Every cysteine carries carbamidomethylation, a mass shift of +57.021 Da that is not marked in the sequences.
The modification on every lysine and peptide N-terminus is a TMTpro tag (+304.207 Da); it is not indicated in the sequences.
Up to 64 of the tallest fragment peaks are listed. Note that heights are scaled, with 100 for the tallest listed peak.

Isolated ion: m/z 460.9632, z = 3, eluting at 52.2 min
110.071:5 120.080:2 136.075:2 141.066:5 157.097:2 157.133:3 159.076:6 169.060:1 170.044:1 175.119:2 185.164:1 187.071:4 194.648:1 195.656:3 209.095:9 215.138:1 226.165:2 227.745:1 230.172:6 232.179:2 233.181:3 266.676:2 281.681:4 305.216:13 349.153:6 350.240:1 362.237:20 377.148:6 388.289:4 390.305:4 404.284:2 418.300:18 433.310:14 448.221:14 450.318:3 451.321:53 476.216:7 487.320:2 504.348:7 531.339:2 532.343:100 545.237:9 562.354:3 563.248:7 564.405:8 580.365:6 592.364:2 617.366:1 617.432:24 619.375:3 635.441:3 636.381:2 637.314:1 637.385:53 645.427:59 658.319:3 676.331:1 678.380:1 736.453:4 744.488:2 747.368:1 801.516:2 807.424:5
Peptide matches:
- LNLVGEK - 0.99
PTMs: only the fixed ones | Chemical formula: C50[13C]14H111N11[15N]4O17 | Precursor mass error: +3.2 ppm | Bond coverage: 6 of 6 | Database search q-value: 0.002 | Protein's organism: Homo sapiens | Precursor neutral mass: 1379.868 Da
Fragment ions:
mz,ion
157.10,int. VG
159.08,int. GE-CO
169.06,int. GE-H2O
187.07,int. GE
226.17,y1(2+)
281.68,y2-H2O(2+)
305.22,intact tag
390.31,a1
418.30,b1
433.31,y1-H2O
451.32,y1
504.35,a2
532.34,b2
562.35,y2-H2O
580.37,y2
617.43,a3
619.38,y3-H2O
637.39,y3
645.43,b3
736.45,y4
801.52,b5

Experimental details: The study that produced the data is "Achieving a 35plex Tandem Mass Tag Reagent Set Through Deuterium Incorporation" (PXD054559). Sample species: Homo sapiens. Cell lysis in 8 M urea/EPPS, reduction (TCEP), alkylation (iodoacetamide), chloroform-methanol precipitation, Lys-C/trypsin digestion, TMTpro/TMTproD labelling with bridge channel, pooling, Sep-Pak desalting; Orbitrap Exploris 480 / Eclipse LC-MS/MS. Experimental condition: material: cells. The digestion used trypsin. Spectra were acquired by HCD fragmentation.